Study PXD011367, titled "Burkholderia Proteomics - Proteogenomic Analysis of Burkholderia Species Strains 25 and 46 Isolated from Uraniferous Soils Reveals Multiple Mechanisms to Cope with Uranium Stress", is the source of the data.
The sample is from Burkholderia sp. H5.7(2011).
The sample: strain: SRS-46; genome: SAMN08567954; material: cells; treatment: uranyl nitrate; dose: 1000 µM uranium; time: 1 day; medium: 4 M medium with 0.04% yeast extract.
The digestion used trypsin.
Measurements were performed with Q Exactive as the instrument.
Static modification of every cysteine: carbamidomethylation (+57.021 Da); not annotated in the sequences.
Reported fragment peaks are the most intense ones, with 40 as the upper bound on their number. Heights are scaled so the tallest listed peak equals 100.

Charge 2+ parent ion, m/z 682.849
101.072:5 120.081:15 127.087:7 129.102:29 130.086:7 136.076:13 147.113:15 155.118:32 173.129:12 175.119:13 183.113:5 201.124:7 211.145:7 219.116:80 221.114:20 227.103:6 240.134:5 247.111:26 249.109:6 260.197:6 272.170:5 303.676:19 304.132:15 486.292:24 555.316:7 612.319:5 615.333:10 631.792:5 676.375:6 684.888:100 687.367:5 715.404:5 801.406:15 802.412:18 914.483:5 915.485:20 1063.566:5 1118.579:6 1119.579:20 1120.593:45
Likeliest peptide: M(ox)VGFINNSPELK
Match confidence: 0.99
Chemical formula: C60H97N15O19S | Theoretical neutral mass: 1363.6806 Da | Matched intensity: 40% | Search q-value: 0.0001 | Measured neutral mass: 1363.683 Da
Peaks accounted for:
mz,ion
147.113,y1
260.197,y2
486.292,y4
687.367,y6
801.406,y7
1118.579,y10
247.111,b2
304.132,b3
129.102,y1-H2O
130.086,y1-NH3
555.316,y5-H2O
183.113,b2-CH4SO
240.134,b3-CH4SO
219.116,a2
120.081,F immonium